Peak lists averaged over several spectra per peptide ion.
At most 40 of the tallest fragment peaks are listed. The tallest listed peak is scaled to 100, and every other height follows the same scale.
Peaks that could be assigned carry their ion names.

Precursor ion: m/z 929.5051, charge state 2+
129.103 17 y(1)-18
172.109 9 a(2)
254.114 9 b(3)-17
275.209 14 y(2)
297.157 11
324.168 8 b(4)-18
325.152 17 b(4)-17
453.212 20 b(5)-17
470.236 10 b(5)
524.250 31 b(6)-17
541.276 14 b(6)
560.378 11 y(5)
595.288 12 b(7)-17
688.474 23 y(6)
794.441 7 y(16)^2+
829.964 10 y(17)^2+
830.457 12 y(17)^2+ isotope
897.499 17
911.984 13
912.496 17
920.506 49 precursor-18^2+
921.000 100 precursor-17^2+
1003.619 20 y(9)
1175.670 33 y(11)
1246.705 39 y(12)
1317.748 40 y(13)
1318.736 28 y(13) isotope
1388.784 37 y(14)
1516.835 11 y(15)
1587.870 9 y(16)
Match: QAAAQAAAGDSLDKATLKK, probability 99%
Mods: none | Chemical formula: C78H136N24O28 | Calculated monoisotopic mass: 1856.9956 Da | Explained intensity: 91% | Backbone bonds with an ion: 11 of 18 | Protein match: Signal peptidase I (lepB, P00803) | Protein positions: 35-53

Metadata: Species: Escherichia coli. Fragmentation by HCD.